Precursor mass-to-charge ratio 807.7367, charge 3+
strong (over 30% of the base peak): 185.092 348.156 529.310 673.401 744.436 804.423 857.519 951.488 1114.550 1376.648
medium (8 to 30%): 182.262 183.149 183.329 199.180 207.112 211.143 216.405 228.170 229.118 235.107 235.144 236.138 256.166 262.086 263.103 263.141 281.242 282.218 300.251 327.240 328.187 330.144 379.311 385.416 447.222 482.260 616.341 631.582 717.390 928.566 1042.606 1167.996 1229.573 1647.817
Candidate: SPYVVDLATVFDYFSTSPERK - firm, 99%
Modified residues: none
Formula: C112H165N25O35
Calculated mass: 2420.1900 Da
Mass error: -0.7 ppm
Bonds covered: 12 of 20
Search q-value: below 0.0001
Species: Chlorobaculum tepidum
Neutral mass: 2420.188 Da
Order taken from the database: S1-P2, V5-L7, A8-V10, P18-K21
Explained peaks: y(7) (804.423); y(11) (1376.648); y(8) (951.488); y(9) (1114.550); b(3) (348.156); b(2) (185.092); y(4) (529.310); int(DL) (229.118); y(10) (1229.573); y(5) (616.341); y(14) (1647.817); int(FS) (235.107); int(YV) (263.141); b(4) (447.222); int(VDL) (328.187); y(6) (717.390); int(FS-CO) (207.112); int(FD) (263.103); b(3)-H2O (330.144); int(YV-CO) (235.144)

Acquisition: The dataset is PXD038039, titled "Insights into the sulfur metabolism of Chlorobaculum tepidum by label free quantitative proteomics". Biological source: Chlorobaculum tepidum TLS. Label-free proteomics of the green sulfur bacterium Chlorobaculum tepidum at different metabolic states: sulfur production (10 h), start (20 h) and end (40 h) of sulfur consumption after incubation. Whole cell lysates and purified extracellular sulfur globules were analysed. Recorded for this sample: material: whole cell lysate; time: 40 hours post incubation. Digestion of the proteins employed trypsin. Which fragmentation method? HCD.